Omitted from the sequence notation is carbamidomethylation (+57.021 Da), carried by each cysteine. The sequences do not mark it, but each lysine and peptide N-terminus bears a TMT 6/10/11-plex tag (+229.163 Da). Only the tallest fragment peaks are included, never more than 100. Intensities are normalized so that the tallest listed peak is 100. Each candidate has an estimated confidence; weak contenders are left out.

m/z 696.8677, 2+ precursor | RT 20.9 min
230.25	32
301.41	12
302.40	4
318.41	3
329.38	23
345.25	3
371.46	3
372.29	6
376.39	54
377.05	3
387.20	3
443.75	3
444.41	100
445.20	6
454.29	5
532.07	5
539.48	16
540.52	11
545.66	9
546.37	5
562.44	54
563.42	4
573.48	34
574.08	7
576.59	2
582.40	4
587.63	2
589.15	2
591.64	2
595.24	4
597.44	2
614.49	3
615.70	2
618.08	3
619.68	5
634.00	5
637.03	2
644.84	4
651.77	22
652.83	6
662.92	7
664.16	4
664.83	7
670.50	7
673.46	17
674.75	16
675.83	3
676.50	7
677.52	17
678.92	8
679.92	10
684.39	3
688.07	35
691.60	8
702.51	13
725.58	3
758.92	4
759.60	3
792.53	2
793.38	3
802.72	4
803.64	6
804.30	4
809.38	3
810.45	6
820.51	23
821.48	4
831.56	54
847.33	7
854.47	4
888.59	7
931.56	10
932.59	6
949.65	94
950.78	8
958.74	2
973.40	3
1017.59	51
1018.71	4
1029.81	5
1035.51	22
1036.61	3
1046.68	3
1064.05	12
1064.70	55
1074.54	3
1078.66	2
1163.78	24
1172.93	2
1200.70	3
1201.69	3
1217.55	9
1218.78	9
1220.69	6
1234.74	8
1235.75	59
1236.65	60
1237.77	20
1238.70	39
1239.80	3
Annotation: 376.39 y1+ | 562.44 y3+ | 691.60 y4+ | 820.51 y5+ | 949.65 y6+ | 1064.70 y7+ | 329.38 b1+ | 444.41 b2+ | 573.48 b3+ | 702.51 b4+ | 831.56 b5+ | 888.59 b6+ | 1017.59 b7+ | 673.46 y4-H2O+ | 931.56 y6-H2O+ | 1046.68 y7-H2O+ | 684.39 b4-H2O+ | 301.41 a1+ | 688.07 p-H2O++ | 563.42 y3+ isotope | 821.48 y5+ isotope | 950.78 y6+ isotope | 1018.71 b7+ isotope
Putative peptide: VDEEEGEK [99%]
Formula: C53[13C]8H99N11[15N]2O23
Calculated monoisotopic mass: 1391.7186 Da
Error: +1.6 ppm
Intensity explained: 51%
Bonds covered: 7 of 7
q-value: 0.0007
Protein match: A-kinase anchor protein 12 (Akap12, Q9WTQ5)
Neutral mass: 1391.721 Da
Stretches of unproven order: none

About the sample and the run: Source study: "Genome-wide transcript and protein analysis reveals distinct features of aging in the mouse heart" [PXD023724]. The sample was prepared from Mus musculus. The sample: strain: Diversity Outbred; material: heart; mixed in run: 10 mice of ages 6, 12 and 18 months, both sexes. For digestion, trypsin was used. MS2 spectra: CID, acquired on Orbitrap Fusion. Fragment m/z values are accurate only to about 0.5.